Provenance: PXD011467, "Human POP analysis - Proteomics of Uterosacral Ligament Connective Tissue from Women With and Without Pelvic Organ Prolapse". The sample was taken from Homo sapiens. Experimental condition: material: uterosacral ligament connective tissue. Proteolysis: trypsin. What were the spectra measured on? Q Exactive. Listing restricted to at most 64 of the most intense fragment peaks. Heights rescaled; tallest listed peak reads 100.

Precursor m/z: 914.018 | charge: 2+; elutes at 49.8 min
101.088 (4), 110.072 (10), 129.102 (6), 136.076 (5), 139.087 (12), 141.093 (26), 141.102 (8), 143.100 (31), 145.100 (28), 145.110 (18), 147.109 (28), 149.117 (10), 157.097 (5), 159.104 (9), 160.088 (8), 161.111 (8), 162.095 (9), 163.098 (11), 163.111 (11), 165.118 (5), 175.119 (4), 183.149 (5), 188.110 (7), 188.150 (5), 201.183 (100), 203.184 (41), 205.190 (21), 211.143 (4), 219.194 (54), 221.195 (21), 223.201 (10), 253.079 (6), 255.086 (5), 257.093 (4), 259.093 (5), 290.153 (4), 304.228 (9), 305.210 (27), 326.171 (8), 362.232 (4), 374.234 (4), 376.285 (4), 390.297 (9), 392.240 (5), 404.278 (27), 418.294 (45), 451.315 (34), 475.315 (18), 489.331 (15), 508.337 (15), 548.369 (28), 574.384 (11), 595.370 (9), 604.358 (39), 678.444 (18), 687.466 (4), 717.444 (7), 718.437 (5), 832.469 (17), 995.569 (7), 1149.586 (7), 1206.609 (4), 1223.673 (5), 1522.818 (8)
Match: (itraq8)-LADLDTTDGLGK(itraq8)
Certainty: confident
Lower-ranked matches: none found
Elemental formula: C65[13C]14H135N19[15N]2O27; Theoretical neutral mass: 1826.0247 Da; Matched intensity: 26%; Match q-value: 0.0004; Protein: Nidogen-1 (NID1, P14543); Protein's organism: Homo sapiens; Measured neutral mass: 1826.021 Da
Labelled peaks: 418.294 -> b1; 604.358 -> b3; 451.315 -> y1; 305.210 -> intact tag; 678.444 -> y4; 832.469 -> b5; 489.331 -> b2; 508.337 -> y2; 390.297 -> a1; 717.444 -> b4; 1149.586 -> b8; 995.569 -> y7; 1223.673 -> y9; 1206.609 -> b9